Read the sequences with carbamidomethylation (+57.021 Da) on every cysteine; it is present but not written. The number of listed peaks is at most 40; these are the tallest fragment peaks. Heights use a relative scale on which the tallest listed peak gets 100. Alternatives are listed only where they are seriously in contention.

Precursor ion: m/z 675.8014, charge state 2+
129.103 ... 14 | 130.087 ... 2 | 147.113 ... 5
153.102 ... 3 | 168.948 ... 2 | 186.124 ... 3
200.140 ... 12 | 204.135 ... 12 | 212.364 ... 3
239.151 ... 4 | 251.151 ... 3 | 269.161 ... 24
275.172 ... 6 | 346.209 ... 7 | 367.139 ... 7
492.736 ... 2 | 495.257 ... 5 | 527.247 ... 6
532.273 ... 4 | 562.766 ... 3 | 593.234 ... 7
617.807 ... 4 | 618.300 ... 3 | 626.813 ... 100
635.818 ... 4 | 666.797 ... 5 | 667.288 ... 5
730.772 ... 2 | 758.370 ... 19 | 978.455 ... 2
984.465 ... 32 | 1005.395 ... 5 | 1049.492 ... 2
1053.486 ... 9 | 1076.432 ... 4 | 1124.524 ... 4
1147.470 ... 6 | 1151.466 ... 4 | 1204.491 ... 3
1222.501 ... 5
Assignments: 147.113 is y1+ | 204.135 is y2+ | 275.172 is y3+ | 346.209 is y4+ | 532.273 is y6+ | 758.370 is y8+ | 984.465 is y10+ | 492.736 is y10++ | 1151.466 is y11+ | 1222.501 is y12+ | 200.140 is b2+ | 367.139 is b3+ | 593.234 is b5+ | 1005.395 is b9+ | 1076.432 is b10+ | 1147.470 is b11+ | 1204.491 is b12+ | 129.103 is y1-H2O+ | 130.087 is y1-NH3+ | 186.124 is y2-H2O+ | 1053.486 is y11-H3PO4+ | 527.247 is y11-H3PO4++ | 1124.524 is y12-H3PO4+ | 562.766 is y12-H3PO4++ | 269.161 is b3-H3PO4+ | 495.257 is b5-H3PO4+ | 978.455 is b10-H3PO4+ | 1049.492 is b11-H3PO4+ | 626.813 is parent-H3PO4++ | 666.797 is parent-H2O++ | 667.288 is parent-NH3++
Peptide matches: {"KAS(ph)PEPEGEAAGK": "confident, 99%"}
Molecular formula: C53H88N15O24P
Bond coverage: 9 of 12
Protein's organism: Homo sapiens
Observed mass: 1349.588 Da

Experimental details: The sample comes from Homo sapiens. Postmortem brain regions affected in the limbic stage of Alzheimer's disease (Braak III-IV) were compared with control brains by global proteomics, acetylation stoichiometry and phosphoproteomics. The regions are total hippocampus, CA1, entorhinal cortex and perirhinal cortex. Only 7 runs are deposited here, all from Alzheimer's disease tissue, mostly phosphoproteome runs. The protein sample was treated with trypsin for digestion. Spectra were acquired by HCD fragmentation; the instrument was Q Exactive HF.